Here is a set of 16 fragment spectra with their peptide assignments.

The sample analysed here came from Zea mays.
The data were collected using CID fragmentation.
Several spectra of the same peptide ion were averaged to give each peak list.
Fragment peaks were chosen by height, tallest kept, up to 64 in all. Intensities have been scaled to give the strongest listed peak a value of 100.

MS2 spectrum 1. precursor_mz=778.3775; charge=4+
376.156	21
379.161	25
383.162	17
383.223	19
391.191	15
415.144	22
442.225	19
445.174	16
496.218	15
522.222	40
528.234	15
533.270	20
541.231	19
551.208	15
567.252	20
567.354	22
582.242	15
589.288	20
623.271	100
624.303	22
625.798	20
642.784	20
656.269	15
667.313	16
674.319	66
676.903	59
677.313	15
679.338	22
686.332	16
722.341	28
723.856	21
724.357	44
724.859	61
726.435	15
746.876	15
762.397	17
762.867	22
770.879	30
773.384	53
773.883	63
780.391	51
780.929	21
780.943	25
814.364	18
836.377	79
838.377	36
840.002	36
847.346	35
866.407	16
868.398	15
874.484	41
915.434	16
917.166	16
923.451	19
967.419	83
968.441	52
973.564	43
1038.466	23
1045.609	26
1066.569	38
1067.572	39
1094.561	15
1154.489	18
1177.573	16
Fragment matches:
391.19 → y3
522.22 → y4
623.27 → y5
674.32 → b13^2+
722.34 → y6
723.86 → b14^2+
773.38 → b15^2+
773.88 → b15^2+ M+1
836.38 → y7
967.42 → y8
1038.47 → y9
Suggested sequence: PVNAVDISPTHDTVVLGGGQDAMNVTMTDR 90%

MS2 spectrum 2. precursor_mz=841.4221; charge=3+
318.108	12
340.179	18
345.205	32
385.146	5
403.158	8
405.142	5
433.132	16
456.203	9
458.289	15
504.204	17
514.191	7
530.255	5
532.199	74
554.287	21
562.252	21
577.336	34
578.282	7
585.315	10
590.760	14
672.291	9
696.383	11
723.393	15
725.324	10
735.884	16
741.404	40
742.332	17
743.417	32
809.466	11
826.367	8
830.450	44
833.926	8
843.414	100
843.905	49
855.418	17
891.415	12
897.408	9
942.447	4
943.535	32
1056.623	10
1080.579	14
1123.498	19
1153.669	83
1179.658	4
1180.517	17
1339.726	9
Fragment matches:
340.18 → internal-PIE
530.26 → y10-CH4SO^2+
562.25 → y10^2+
578.28 → y5
585.32 → b6
590.76 → y11^2+
672.29 → y12^2+
723.39 → b8-H2O
725.32 → y6
741.40 → b8
826.37 → y7
891.42 → y16^2+
897.41 → y8
1080.58 → b11
1123.50 → y10
1179.66 → b12
1180.52 → y11
Suggested sequence: TLGAELGVPIEVYGPEATM[Oxidation]TGIC[Carbamidomethyl]K 90%

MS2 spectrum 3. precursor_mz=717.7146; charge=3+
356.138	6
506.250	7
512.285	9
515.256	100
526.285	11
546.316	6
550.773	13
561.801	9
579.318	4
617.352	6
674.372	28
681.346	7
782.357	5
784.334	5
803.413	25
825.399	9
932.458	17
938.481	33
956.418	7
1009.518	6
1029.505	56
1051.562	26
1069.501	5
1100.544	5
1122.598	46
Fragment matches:
356.14 → internal-PEE
506.25 → y10-H2O^2+
515.26 → y10^2+
526.29 → b10^2+
546.32 → y5
550.77 → y11^2+
561.80 → b11^2+
617.35 → y6
674.37 → y7
681.35 → b6
803.41 → y8
825.40 → b8
932.46 → y9
938.48 → b9
1029.51 → y10
1051.56 → b10
1100.54 → y11
1122.60 → b11
Suggested sequence: TDITLHSGLLAPEEGASNVVK 99%

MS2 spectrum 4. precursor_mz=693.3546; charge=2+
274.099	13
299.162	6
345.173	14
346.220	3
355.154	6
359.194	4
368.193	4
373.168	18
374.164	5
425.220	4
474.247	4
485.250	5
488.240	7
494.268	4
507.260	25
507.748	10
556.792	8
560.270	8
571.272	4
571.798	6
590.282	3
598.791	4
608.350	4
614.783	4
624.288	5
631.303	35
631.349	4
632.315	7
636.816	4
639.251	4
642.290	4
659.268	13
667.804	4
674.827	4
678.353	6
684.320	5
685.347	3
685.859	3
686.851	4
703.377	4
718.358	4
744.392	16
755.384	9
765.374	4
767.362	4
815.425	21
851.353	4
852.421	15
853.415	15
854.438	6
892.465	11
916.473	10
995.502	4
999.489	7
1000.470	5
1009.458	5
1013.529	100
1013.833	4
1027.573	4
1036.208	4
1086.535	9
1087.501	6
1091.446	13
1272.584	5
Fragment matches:
274.10 → b3
345.17 → a4
355.15 → b4-H2O
359.19 → y3
373.17 → b4
507.26 → y10^2+
556.79 → y11^2+
560.27 → y5
571.27 → b6
624.29 → b7-H2O
631.30 → y6
632.32 → y6 M+1
642.29 → b7
684.32 → precursor-H2O^2+
744.39 → y7
755.38 → b8
815.43 → y8
916.47 → y9
995.50 → y10-H2O
1009.46 → b11-H2O
1013.53 → y10
Suggested sequence: TN[Deamidated]GVPTALASNSPR 99%

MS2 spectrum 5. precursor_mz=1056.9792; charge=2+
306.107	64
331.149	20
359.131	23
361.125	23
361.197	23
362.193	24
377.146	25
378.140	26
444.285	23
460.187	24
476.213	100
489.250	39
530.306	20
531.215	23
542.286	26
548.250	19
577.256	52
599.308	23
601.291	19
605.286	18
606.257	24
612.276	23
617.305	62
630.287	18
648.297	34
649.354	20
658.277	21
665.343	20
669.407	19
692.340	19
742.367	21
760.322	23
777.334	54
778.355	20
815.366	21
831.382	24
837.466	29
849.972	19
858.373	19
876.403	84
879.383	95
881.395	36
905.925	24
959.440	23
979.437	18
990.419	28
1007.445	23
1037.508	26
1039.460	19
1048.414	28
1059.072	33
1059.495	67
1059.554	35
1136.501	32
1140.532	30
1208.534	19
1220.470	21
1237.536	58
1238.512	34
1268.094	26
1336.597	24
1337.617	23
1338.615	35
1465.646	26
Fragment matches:
306.11 → b3
359.13 → b4-H2O
361.20 → y2
377.15 → b4
476.21 → b5
489.25 → y3
577.26 → b6
617.31 → y4
630.29 → b7-H2O
648.30 → b7
760.32 → y12-NH3^2+
777.33 → b8
858.37 → b9-H2O
876.40 → b9
879.38 → y6
959.44 → b10-H2O
990.42 → y7-NH3
1007.45 → y7
1136.50 → y8
1237.54 → y9
1336.60 → y10
1337.62 → y10 M+1
1338.62 → y10 M+2
1465.65 → y11
Suggested sequence: SMSAVTAEVTEQMMQQWR 99%

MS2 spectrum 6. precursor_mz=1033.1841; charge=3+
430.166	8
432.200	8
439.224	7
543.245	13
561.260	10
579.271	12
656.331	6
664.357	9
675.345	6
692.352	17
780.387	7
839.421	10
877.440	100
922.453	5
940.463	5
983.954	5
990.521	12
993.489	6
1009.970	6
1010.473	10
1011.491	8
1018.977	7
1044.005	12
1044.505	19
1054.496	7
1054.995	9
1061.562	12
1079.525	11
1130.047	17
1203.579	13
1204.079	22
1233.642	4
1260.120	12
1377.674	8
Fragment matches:
432.20 → b5
439.22 → y9^2+
561.26 → b6-H2O
579.27 → b6
664.36 → a7
675.35 → y7-H2O
692.35 → b7
780.39 → y8
839.42 → b8
877.44 → y9
922.45 → b9-H2O
940.46 → b9
990.52 → y10
993.49 → b10-H2O
1009.97 → b21-H2O^2+
1010.47 → b21-H2O^2+ M+1
1011.49 → b10
1018.98 → b21^2+
1044.01 → y22^2+
1044.51 → y22^2+ M+1
1054.50 → b22^2+
1055.00 → b22^2+ M+1
1061.56 → y11
1079.53 → y23^2+
1130.05 → y24^2+
1203.58 → y25^2+
1204.08 → y25^2+ M+1
1233.64 → y13
1260.12 → y26^2+
Suggested sequence: SGSLSFLFTAPYAHGADAATAALPSFSAAAAR 90%

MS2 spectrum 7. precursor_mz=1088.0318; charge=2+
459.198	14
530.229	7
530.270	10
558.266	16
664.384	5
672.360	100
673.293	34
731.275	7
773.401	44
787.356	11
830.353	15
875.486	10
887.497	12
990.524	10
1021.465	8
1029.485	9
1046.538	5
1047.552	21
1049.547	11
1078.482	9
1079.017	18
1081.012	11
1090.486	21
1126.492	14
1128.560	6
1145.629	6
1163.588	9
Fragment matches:
459.20 → b4
530.27 → a5
558.27 → b5
672.36 → y6
673.29 → b6
773.40 → y7
1049.55 → y9
1079.02 → precursor-H2O^2+
1126.49 → b11
1163.59 → y10
Suggested sequence: TDELVDGPNANYITPTALDR 90%

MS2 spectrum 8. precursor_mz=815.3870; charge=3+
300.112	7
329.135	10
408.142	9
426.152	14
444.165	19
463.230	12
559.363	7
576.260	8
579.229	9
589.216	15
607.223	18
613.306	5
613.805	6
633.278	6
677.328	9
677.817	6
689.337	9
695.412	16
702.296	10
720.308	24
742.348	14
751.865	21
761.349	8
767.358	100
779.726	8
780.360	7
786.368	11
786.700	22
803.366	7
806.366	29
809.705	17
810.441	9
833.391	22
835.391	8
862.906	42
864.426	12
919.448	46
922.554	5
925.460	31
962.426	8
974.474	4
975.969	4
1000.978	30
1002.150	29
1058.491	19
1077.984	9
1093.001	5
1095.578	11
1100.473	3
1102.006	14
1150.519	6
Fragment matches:
300.11 → internal-PSD
426.15 → b5-H2O
444.17 → b5
463.23 → y8^2+
576.26 → internal-PSDYL
579.23 → a6
589.22 → b6-H2O
607.22 → b6
677.33 → y12^2+
689.34 → internal-PSDYLI
695.41 → y6
702.30 → b7-H2O
720.31 → b7
767.36 → y20^3+
786.37 → y21^3+
786.70 → y21^3+ M+1
806.37 → y14^2+
809.71 → precursor-NH3^3+
810.44 → y7
833.39 → b8
862.91 → y15^2+
919.45 → y16^2+
925.46 → y8
962.43 → b9
1000.98 → y17^2+
1058.49 → y18^2+
1093.00 → y19-H2O^2+
1102.01 → y19^2+
Suggested sequence: SGPSDYLIEEEEGLN[Deamidated]DHNVVVK 98%

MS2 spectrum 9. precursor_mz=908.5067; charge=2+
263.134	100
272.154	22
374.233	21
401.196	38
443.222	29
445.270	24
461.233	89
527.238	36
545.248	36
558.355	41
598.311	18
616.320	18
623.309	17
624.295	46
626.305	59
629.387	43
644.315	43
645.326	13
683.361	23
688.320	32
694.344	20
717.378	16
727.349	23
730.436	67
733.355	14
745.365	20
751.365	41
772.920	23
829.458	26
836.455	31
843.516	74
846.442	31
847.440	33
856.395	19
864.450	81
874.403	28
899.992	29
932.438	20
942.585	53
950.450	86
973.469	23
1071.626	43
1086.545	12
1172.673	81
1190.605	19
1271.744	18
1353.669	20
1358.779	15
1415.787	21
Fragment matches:
272.15 → b3
374.23 → y3
401.20 → b4
445.27 → y4
527.24 → b6-H2O
545.25 → b6
558.36 → y5
616.32 → a7
626.31 → b7-H2O
629.39 → y6
644.32 → b7
645.33 → b7 M+1
727.35 → b8-H2O
730.44 → y7
745.37 → b8
772.92 → y15^2+
829.46 → y16^2+
843.52 → y8
856.40 → b9-H2O
874.40 → b9
942.59 → y9
973.47 → b10
1071.63 → y10
1086.55 → b11
1172.67 → y11
1271.74 → y12
1358.78 → y13
1415.79 → y14
Suggested sequence: SAIEGSVTEVLTALANIK 99%

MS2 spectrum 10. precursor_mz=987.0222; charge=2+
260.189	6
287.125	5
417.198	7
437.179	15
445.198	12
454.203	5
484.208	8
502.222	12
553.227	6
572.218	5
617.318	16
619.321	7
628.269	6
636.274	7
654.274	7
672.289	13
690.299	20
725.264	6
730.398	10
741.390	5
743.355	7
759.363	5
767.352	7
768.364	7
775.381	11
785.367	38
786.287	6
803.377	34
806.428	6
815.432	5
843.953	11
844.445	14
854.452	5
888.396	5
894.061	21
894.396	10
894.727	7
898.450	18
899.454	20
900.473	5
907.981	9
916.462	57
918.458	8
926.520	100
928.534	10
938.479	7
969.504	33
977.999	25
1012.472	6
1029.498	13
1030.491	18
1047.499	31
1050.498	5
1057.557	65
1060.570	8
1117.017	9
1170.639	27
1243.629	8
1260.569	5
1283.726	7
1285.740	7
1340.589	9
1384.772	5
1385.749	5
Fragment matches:
260.19 → y2
417.20 → a5
445.20 → b5
484.21 → b6-H2O
502.22 → b6
572.22 → b7-NH3
617.32 → y5
672.29 → b8-H2O
690.30 → b8
730.40 → y6
775.38 → a9
785.37 → b9-H2O
803.38 → b9
806.43 → y15-H2O^2+
815.43 → y15^2+
843.95 → y16^2+
844.45 → y16^2+ M+1
898.45 → b10-H2O
899.45 → b10-H2O M+1
907.98 → y17^2+
916.46 → b10
926.52 → y8
978.00 → precursor-H2O^2+
1029.50 → b11-H2O
1030.49 → b11-NH3
1047.50 → b11
1057.56 → y9
1170.64 → y10
1243.63 → b13
1283.73 → y11
1384.77 → y12
Suggested sequence: SAQGTGSTLIMPVLDNQLK 99%

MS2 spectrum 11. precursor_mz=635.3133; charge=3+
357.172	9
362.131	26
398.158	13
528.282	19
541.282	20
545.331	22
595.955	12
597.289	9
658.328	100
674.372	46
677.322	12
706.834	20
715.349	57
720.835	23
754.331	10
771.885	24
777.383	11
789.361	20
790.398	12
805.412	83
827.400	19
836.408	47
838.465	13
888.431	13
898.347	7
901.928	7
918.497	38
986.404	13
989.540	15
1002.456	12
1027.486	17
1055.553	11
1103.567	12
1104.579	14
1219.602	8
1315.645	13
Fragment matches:
357.17 → internal-EIN
362.13 → b3
398.16 → internal-PDNA
545.33 → y4
658.33 → y11^2+
674.37 → y5
706.83 → y12-NH3^2+
715.35 → y12^2+
771.89 → y13^2+
805.41 → y6
827.40 → y14-H2O^2+
836.41 → y14^2+
898.35 → b8-NH3
901.93 → y15^2+
918.50 → y7
986.40 → b9
989.54 → y8
1103.57 → y9
1104.58 → y9 M+1
1315.65 → y11
Suggested sequence: TMEINPDNAIMEELRK 99%

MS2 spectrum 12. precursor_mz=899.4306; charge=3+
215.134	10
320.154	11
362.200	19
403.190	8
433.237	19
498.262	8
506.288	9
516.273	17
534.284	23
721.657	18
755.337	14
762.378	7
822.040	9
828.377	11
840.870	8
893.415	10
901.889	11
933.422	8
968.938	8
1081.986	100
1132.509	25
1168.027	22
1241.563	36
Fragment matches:
215.13 → b2
320.15 → internal-FAT
362.20 → b3
433.24 → b4
506.29 → a5
516.27 → b5-H2O
534.28 → b5
762.38 → y6
893.42 → precursor-H2O^3+
933.42 → y16^2+
968.94 → y17^2+
1081.99 → y19^2+
1132.51 → y20^2+
1168.03 → y21^2+
1241.56 → y22^2+
Suggested sequence: TIFATPEASVGLHTDC[Carbamidomethyl]SFSYIHSR 90%

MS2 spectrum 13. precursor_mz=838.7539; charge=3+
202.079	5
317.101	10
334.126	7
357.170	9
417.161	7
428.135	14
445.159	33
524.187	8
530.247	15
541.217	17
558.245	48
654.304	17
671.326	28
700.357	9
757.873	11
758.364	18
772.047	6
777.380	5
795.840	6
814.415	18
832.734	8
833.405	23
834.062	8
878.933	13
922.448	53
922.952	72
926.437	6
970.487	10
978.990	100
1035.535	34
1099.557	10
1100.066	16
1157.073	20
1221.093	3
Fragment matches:
202.08 → b2
317.10 → b3
357.17 → internal-DQI
417.16 → a4
428.14 → b4-NH3
445.16 → b4
530.25 → a5
541.22 → b5-NH3
558.25 → b5
654.30 → b6-NH3
671.33 → b6
700.36 → y12^2+
757.87 → y13^2+
758.36 → b7
777.38 → y6
814.42 → y14^2+
832.73 → precursor-H2O^3+
878.93 → y15^2+
922.45 → y16^2+
922.95 → y16^2+ M+1
970.49 → y17-NH3^2+
978.99 → y17^2+
1035.54 → y18^2+
1099.56 → y19^2+
1100.07 → y19^2+ M+1
1157.07 → y20^2+
Suggested sequence: SNDQILSELDALSHTLYQTHTK 90%

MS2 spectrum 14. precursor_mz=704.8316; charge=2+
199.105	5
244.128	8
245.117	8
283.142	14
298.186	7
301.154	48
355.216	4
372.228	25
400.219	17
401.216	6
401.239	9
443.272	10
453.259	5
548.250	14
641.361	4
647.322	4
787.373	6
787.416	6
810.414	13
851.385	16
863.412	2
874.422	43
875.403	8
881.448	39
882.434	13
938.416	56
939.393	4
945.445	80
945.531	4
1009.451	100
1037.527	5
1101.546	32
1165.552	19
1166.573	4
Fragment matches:
244.13 → b3
245.12 → y2
283.14 → b4-H2O
301.15 → b4
372.23 → a5
400.22 → b5
401.22 → y3
453.26 → b6-H2O
548.25 → y4
647.32 → y5
787.37 → y7-CH4SO
851.39 → y7
874.42 → y8-CH4SO
938.42 → y8
945.45 → y9-CH4SO
1009.45 → y9
1101.55 → y11-CH4SO
1165.55 → y11
1166.57 → y11 M+1
Suggested sequence: SGVGVASM[Oxidation]GVM[Oxidation]RPE 99%

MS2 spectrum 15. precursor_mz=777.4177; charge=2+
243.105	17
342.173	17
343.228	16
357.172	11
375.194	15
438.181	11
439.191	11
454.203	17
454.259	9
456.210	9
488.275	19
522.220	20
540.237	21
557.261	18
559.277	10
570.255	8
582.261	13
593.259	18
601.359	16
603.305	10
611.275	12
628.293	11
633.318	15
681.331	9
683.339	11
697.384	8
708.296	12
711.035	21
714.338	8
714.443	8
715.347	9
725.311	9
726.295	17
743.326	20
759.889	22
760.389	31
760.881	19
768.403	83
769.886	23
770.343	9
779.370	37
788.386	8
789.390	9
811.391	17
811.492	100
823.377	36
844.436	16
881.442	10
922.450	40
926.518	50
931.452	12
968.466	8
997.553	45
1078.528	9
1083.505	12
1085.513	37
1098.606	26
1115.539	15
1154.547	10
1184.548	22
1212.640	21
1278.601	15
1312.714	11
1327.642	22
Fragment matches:
243.11 → b2
342.17 → b3
375.19 → y3
439.19 → b4-NH3
456.21 → b4
488.28 → y4
540.24 → b5-NH3
557.26 → b5
601.36 → y5
611.28 → b6-NH3
628.29 → b6
714.44 → y6
725.31 → b7-H2O
726.30 → b7-NH3
743.33 → b7
768.40 → precursor-H2O^2+
811.49 → y7
926.52 → y8
997.55 → y9
1098.61 → y10
1212.64 → y11
Suggested sequence: QNVNTADPILLAER 99%

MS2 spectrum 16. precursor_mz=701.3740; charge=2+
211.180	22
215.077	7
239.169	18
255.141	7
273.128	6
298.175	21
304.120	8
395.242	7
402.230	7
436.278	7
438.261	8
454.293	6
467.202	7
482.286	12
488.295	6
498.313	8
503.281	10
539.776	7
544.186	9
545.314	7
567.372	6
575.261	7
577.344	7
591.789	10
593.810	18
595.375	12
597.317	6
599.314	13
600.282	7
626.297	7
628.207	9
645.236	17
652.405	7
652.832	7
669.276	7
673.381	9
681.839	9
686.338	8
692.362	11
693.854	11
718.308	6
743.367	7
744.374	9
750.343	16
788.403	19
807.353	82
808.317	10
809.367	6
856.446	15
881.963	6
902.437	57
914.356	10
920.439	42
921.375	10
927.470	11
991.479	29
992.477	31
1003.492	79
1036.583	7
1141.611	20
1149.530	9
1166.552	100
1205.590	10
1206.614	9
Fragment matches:
298.18 → b3
454.29 → a5
482.29 → b5
567.37 → a6
577.34 → b6-H2O
595.38 → b6
652.41 → b7
652.83 → y12^2+
686.34 → y6-CH4SO
692.36 → precursor-H2O^2+
743.37 → y7-CH4SO
750.34 → y6
807.35 → y7
856.45 → y8-CH4SO
902.44 → y8-H2O
920.44 → y8
927.47 → y9-CH4SO
991.48 → y9
992.48 → y9 M+1
1141.61 → y11-CH4SO
1205.59 → y11
Suggested sequence: PVTLALGGEEM[Oxidation]IR 99%